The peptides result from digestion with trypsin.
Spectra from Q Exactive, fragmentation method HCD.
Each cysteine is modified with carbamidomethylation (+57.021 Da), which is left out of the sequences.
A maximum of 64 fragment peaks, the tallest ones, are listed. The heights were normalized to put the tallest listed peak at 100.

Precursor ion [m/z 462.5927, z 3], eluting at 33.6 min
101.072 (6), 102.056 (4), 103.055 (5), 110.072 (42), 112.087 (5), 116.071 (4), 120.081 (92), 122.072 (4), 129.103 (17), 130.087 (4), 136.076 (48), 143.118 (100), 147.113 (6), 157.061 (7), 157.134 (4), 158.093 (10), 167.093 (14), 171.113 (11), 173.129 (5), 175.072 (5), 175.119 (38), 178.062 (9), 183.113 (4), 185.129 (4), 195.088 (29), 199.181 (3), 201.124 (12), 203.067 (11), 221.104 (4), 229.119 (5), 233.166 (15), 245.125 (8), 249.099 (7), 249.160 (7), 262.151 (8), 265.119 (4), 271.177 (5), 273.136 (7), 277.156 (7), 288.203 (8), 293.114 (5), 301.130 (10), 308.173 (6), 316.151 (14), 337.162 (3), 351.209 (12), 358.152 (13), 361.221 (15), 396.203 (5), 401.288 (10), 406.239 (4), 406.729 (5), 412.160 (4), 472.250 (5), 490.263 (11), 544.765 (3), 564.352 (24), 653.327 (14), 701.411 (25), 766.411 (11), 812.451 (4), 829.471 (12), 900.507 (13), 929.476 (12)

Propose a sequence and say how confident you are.
GISDLAQHYLLR (confidence 99%)

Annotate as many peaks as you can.
101.072 -> imm(Q), 110.072 -> imm(H), 112.087 -> imm(R-NH3), 136.076 -> imm(Y), 143.118 -> a2, 157.134 -> LA-CO internal, 158.093 -> y1-NH3, 171.113 -> b2, 173.129 -> IS-CO internal, 175.072 -> SD-CO internal, 175.119 -> y1, 183.113 -> IS-H2O internal, 185.129 -> LA internal, 201.124 -> IS internal, 203.067 -> SD internal, 229.119 -> DL internal, 249.160 -> YL-CO internal, 271.177 -> y2-NH3, 273.136 -> HY-CO internal, 277.156 -> YL internal, 288.203 -> y2, 301.130 -> HY internal, 316.151 -> ISD internal, 337.162 -> AQH internal, 351.209 -> y5²⁺, 401.288 -> y3, 406.729 -> y6-NH3²⁺, 564.352 -> y4, 701.411 -> y5, 812.451 -> y6-NH3, 829.471 -> y6, 900.507 -> y7
Probably co-isolated: FIGHYLYEVSR (3+), giving 262.151 -> y2, 361.221 -> y3, 490.263 -> y4, 653.327 -> y5, 766.411 -> y6, 929.476 -> y7